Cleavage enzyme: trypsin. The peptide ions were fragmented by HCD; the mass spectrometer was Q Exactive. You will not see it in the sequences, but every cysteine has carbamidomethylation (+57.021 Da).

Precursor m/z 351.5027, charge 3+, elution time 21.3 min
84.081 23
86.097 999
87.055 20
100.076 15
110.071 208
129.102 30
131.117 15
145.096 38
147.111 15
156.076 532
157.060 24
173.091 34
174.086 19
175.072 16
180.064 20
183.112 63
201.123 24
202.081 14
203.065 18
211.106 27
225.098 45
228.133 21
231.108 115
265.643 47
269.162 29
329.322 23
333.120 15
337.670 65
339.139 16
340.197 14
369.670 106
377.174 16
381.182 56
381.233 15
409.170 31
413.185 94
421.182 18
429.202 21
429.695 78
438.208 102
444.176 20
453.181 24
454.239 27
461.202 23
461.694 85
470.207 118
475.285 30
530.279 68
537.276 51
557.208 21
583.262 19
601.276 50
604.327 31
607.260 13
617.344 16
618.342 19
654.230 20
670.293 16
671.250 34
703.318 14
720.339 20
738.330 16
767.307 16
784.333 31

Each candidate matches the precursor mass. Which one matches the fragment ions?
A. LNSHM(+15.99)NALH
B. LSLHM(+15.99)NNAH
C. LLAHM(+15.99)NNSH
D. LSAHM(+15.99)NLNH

A; LNSHM(+15.99)NALH.

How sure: confident
Ions assigned:
156.076: y1
269.162: y2
340.197: y3
454.239: y4
601.276: y5
738.330: y6
369.670: y6(2+)
413.185: y7(2+)
470.207: y8(2+)
228.133: b2
784.333: b7
537.276: y5-64
337.670: y6-64(2+)
438.208: y8-64(2+)
461.202: y8-18(2+)
461.694: y8-17(2+)
211.106: b2-17
720.339: b7-64
767.307: b7-17
174.086: internal-NS-28
202.081: internal-NS
225.098: internal-SH
333.120: internal-M(+15.99)NA
339.139: internal-NSH
86.097: immonium L/I
87.055: immonium N
110.071: immonium H